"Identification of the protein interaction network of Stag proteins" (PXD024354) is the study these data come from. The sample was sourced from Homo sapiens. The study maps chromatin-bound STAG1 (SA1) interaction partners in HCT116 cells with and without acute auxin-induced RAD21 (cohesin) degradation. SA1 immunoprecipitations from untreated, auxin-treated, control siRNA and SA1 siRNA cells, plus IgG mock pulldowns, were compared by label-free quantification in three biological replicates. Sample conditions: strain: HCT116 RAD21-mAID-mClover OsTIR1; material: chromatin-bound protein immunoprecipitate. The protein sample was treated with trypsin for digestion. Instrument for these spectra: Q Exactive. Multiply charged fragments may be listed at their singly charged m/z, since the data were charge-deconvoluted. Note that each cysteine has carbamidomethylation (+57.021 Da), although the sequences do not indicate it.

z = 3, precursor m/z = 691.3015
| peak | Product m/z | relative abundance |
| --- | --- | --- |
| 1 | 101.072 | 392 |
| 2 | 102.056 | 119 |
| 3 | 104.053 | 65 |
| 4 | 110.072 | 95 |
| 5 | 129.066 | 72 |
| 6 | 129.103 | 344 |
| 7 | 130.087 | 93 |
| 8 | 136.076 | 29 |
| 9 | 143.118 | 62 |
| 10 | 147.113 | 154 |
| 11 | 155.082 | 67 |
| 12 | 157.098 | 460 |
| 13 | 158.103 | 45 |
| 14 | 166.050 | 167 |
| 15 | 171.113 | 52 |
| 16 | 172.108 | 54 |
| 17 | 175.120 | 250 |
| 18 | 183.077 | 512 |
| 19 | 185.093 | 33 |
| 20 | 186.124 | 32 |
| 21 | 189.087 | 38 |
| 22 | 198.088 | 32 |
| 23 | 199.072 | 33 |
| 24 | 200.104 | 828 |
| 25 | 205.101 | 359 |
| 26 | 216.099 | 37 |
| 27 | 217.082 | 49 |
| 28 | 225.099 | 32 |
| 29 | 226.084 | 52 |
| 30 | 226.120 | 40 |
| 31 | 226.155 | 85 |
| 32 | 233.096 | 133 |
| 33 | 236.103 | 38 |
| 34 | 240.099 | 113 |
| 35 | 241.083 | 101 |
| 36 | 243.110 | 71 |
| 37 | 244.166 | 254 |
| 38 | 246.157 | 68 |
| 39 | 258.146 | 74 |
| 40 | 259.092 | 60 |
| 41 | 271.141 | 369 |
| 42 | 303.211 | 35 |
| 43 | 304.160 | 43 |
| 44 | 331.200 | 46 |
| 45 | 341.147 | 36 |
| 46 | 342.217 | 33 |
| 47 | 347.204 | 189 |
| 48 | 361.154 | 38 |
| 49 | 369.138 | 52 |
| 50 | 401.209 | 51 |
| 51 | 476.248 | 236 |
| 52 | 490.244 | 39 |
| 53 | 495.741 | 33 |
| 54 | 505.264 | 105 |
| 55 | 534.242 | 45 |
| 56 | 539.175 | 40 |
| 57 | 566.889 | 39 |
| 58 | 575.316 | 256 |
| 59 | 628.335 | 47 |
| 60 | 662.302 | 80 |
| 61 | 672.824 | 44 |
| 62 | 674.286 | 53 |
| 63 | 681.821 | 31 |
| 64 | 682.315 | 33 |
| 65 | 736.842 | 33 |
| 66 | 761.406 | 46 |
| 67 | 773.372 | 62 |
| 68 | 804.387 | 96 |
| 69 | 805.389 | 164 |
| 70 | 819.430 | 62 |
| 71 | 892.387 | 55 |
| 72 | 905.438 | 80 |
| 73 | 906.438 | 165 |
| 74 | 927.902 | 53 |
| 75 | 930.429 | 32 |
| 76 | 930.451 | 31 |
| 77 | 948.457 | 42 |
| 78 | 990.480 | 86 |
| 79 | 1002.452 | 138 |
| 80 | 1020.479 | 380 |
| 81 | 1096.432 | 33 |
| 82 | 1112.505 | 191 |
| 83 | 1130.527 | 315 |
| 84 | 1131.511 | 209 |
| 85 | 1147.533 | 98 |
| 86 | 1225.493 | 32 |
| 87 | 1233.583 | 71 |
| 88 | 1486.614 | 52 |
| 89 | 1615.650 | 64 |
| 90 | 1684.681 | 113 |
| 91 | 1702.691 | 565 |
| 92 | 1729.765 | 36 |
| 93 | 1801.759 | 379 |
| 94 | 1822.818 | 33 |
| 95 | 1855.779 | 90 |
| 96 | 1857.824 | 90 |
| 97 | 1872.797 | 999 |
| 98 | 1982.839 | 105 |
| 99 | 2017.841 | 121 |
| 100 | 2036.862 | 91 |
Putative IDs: {"AQAVSEEEEEEEGKSSSPK + a sodium ion in place of a proton (+21.982 Da) (site open)": "90%"}
Protein: ATP-dependent RNA helicase DDX24 (DDX24, Q9GZR7) | Organism: Homo sapiens
Fragment matches:
y1	147.113
y2	244.166
y3	331.200
y5	505.264
y8	819.430
y9	948.457
y13	1486.614
y14	1615.650
y15	1702.691
y16	1801.759
y17	1872.797
b2	200.104
b3	271.141
y1-H2O	129.103
y1-NH3	130.087
y2-H2O	226.155
y3-H2O++	157.098
y4-NH3	401.209
y9-H2O	930.451
y15-H2O	1684.681
y16-H2O++	892.387
y17-NH3	1855.779
y17-H2O++	927.902
y18-H2O	1982.839
b2-NH3	183.077
a2	172.108
AV-CO internal	143.118
AV internal	171.113
SP internal	185.093
GK internal	186.124
SE-CO internal	189.087
SE-H2O internal	199.072
SE internal	217.082
EE-H2O internal	241.083
AVS internal	258.146
EE internal	259.092
Q immonium	101.072
E immonium	102.056